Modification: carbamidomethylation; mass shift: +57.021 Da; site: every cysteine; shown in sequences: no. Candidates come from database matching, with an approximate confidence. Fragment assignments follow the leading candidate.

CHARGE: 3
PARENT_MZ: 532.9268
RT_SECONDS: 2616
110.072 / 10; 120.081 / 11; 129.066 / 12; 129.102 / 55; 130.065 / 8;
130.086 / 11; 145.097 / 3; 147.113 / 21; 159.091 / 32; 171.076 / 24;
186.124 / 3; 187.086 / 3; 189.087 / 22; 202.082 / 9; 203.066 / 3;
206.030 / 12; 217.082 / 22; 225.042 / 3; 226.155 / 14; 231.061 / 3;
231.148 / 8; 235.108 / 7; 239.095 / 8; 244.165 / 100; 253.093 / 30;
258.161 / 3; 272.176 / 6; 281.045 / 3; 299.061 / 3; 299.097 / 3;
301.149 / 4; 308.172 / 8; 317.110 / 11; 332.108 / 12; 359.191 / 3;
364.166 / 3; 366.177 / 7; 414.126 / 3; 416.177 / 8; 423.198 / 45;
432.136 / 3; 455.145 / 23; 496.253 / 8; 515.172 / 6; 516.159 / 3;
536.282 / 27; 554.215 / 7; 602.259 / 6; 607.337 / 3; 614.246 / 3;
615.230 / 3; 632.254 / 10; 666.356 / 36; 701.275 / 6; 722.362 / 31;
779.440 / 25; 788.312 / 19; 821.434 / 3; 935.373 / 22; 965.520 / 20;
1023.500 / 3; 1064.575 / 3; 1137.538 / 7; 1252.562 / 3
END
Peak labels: y1 +K 147.113, y2 +P 244.165, y3 +D 359.191, y4 +H 496.253, y6 +GL 666.356, y7 +I 779.440, y8 +W 965.520, b2 +TD 217.082, b3 +D 332.108, b6 +SNV 632.254, y1-18 129.102, y1-17 130.086, y2-18 226.155, b5-18 515.172, b5-17 516.159, b6-18 614.246, b6-17 615.230, a2 189.087, internal SN 202.082, internal DS 203.066, internal DD 231.061, internal HD 253.093, internal DSN-18 299.097, internal SNV 301.149, internal GLH 308.172, internal DSN 317.110, internal LHD 366.177, internal DSNV 416.177, internal GLHD 423.198, internal DDSN 432.136, H immonium 110.072, W immonium 159.091
ID: TDDSNVWIGLHDPK [firm]
PTMs: none
Calculated mass: 1595.7580 Da
From protein: Lithostathine-1-beta (REG1B, P48304)
Protein's organism: Homo sapiens
Residues the ladder does not order: T1-D2, S4-V6, G9-L10

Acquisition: Organism of origin: Homo sapiens. Spectra were acquired by HCD fragmentation.